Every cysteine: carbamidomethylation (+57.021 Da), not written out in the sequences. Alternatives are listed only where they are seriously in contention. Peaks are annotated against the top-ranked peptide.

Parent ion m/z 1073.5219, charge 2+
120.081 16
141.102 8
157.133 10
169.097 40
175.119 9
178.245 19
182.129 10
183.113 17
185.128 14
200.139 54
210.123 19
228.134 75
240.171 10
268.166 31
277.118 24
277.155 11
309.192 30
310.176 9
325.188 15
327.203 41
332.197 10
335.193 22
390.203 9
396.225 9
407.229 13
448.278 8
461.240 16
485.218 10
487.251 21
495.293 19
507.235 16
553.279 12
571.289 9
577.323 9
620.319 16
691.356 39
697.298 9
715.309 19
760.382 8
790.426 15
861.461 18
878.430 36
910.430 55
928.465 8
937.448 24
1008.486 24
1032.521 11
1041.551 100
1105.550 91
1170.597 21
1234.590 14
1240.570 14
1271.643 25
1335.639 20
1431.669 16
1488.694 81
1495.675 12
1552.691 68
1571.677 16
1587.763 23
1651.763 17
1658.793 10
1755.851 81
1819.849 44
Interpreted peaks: 175.119: y1, 507.235: y4, 620.319: y5, 691.356: y6, 790.426: y7, 861.461: y8, 1105.550: y10, 553.279: y10^2+, 1234.590: y11, 1335.639: y12, 1495.675: y13, 1552.691: y14, 1651.763: y15, 1819.849: y17, 910.430: y17^2+, 228.134: b2, 327.203: b3, 495.293: b5, 1041.551: y10-CH4SO, 1170.597: y11-CH4SO, 1271.643: y12-CH4SO, 1431.669: y13-CH4SO, 1488.694: y14-CH4SO, 1587.763: y15-CH4SO, 878.430: y17-CH4SO^2+, 210.123: b2-H2O, 309.192: b3-H2O, 310.176: b3-NH3, 407.229: b4-NH3, 200.139: a2, 141.102: int(PA-CO), 157.133: int(AL-CO), 169.097: int(PA), 185.128: int(AL), 268.166: int(VPA), 325.188: int(PAVG), 485.218: int(PAVGC)
Proposed peptide: QVVPAVGCTEPM[Oxidation]AVALCTAR
Probability: 99%
Mods: oxidation on M12
Formula: C89H152N26O29S3
Theoretical neutral mass: 2145.0381 Da
Precursor error: -4.1 ppm
Bond coverage: 14 of 19
Observed mass: 2145.029 Da
Likely co-fragmented peptide: TDSQYSYLNTLVATTPENK, charge 2, m/z 1073.02; its peaks: 487.251: y4, 760.382: y7, 1658.793: b15, 1755.851: b16

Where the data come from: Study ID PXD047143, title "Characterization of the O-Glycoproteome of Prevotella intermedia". The biological material was derived from Prevotella intermedia ATCC 25611 = DSM 20706. Recorded for this sample: strain: ATCC 25611. The sample was digested using trypsin. Instrument = Orbitrap Fusion Lumos; fragmentation = HCD.